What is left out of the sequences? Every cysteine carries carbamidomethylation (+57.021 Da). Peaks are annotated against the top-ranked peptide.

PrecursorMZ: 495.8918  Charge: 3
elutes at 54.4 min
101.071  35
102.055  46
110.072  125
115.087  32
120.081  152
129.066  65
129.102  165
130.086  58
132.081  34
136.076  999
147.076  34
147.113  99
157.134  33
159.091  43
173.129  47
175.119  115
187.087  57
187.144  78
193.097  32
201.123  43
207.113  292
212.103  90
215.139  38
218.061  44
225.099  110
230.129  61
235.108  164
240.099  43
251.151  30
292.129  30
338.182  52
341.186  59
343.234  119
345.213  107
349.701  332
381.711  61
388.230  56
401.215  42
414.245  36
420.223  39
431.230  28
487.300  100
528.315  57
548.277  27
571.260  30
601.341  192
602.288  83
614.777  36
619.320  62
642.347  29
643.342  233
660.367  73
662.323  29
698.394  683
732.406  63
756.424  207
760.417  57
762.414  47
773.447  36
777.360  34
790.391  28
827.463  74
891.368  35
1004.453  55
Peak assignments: 147.113 y1, 345.213 y3, 891.368 y7, 1004.453 y8, 571.260 y9(2+), 614.777 y10(2+), 129.102 y1-H2O, 130.086 y1-NH3, 230.129 a2, 102.055 imm. E, 110.072 imm. H, 159.091 imm. W
Candidates: {"AWSHLCEPCPTK": "highly likely"}
Modified residues: only the fixed ones
Formula: C64H96N18O19S2
Calculated mass: 1484.6541 Da
Matched intensity: 13%
Backbone bonds with an ion: 6 of 11

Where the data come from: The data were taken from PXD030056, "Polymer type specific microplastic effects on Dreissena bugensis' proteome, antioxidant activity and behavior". Source species: Dreissena rostriformis bugensis. Experimental condition: material: digestive gland. The digesting enzyme was trypsin. Data acquired on Q Exactive HF-X.